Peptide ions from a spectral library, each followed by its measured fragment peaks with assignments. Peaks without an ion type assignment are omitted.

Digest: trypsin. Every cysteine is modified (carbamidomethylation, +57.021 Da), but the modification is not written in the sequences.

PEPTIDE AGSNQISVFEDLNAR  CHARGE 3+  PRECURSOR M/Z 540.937
158.10 22 y1-NH3
246.16 27 y2
313.12 30 b4-NH3
330.15 25 b4
343.18 33 y3-NH3
360.20 47 y3
441.17 27 b5-NH3
458.19 22 b5
473.26 33 y8-H2O^2
473.28 36 y4
588.30 100 y5
640.31 27 b7-H2O
699.34 33 y6-H2O
717.34 91 y6
864.41 47 y7
963.49 28 y8
1050.53 20 y9
ID confidence: very high

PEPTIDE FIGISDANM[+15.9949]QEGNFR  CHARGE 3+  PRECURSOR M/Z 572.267
86.10 54 immonium L/I
120.08 78 a1
175.12 26 y1
186.09 9 int AN
203.07 18 int SD
233.17 62 a2
258.15 10 int GIS
261.16 20 b2
305.16 10 y2-NH3
318.19 15 b3
322.20 18 y2
476.24 10 y4-NH3
493.25 100 y4
604.28 21 y5-H2O
622.31 14 y5
733.32 32 y6-NH3
ID confidence: very high